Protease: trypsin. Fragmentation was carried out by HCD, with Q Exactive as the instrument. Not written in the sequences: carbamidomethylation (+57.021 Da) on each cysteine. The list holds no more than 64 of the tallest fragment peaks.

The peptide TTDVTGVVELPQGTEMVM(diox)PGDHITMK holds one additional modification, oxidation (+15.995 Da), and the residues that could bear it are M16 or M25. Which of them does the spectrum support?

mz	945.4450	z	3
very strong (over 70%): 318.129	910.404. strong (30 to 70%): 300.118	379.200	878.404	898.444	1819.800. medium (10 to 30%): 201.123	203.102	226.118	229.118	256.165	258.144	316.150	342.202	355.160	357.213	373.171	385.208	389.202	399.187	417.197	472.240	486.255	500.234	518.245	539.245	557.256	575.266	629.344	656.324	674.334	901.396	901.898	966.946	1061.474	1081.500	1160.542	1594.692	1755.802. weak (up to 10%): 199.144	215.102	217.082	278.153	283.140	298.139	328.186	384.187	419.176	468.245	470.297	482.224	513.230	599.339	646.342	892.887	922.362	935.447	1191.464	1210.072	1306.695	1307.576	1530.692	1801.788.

It is on M16, making the peptide TTDVTGVVELPQGTEM(ox)VM(diox)PGDHITMK. The evidence from y3 at 379.200, y5 at 629.344 and y8 at 898.444 fits M16 and not M25.

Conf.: probable
Assigned peaks:
VV internal 199.144
VT internal 201.123
b2 203.102
DV internal 215.102
TD internal 217.082
PQ internal 226.118
VE internal 229.118
GVV internal 256.165
VTG internal 258.144
y2 278.153
PQG internal 283.140
TDV-H2O internal 298.139
b3-H2O 300.118
TDV internal 316.150
b3 318.129
VVE internal 328.186
VEL internal 342.202
VTGV internal 357.213
DVTG internal 373.171
y3 379.200
PQGT internal 384.187
GVVE internal 385.208
a4 389.202
b4-H2O 399.187
b4 417.197
ELPQ internal 468.245
b5-H2O 500.234
PQGTE internal 513.230
b5 518.245
b6-H2O 557.256
b6 575.266
y5 629.344
a7 646.342
b7-H2O 656.324
b7 674.334
y16-CH4SO++ 878.404
y8 898.444
y16-H2O++ 901.396
y16-NH3++ 901.898
y16++ 910.404
y17++ 966.946
y9 1061.474
y10 1160.542
y11 1307.576
y14-CH4SO 1530.692
y14 1594.692
y16-CH4SO 1755.802
y16-H2O 1801.788
y16 1819.800